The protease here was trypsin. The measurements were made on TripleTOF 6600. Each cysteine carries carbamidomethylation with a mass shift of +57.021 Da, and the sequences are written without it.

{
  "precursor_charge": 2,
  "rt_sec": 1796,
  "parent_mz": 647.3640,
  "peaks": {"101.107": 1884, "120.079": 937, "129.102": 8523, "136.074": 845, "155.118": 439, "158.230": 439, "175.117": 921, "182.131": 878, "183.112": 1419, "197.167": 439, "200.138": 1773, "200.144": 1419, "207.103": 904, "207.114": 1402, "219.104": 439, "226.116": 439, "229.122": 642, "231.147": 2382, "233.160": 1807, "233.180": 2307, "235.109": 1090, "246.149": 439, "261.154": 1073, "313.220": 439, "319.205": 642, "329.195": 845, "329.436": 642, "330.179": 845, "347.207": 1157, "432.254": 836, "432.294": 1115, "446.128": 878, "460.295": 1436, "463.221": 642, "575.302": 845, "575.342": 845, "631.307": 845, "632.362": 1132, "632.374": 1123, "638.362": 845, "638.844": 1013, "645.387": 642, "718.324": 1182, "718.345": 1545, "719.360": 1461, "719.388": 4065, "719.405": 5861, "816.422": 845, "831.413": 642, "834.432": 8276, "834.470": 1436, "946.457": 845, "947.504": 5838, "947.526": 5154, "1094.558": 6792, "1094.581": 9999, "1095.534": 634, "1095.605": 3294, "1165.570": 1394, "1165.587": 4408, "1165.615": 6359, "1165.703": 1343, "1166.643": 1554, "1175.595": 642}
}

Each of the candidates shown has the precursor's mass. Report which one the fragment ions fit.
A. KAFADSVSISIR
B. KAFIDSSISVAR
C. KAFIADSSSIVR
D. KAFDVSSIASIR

Result: B, KAFIDSSISVAR.

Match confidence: confident, 99%
Annotated peaks:
m/z 1094.58: y10
m/z 834.43: y8
m/z 1165.62: y11
m/z 719.41: y7
m/z 947.53: y9
m/z 101.11: a1
m/z 200.14: b2
m/z 460.30: b4
m/z 183.11: b2-NH3
m/z 347.21: b3
m/z 632.37: y6
m/z 432.29: a4
m/z 638.84: p-NH3++
m/z 120.08: Imm-F
m/z 175.12: y1
m/z 182.13: b2-H2O
m/z 329.20: b3-H2O
m/z 330.18: b3-NH3
m/z 575.30: b5
m/z 638.36: p-H2O++
m/z 816.42: y8-H2O
m/z 432.25: y4
m/z 229.12: y2-NH3
m/z 319.21: a3
m/z 246.15: y2
Probable co-eluting peptide: YALDLSGQGQNK [z=2] - b2 235.11, y2 261.15, b4 463.22, y6 631.31, y7 718.35, y9 946.46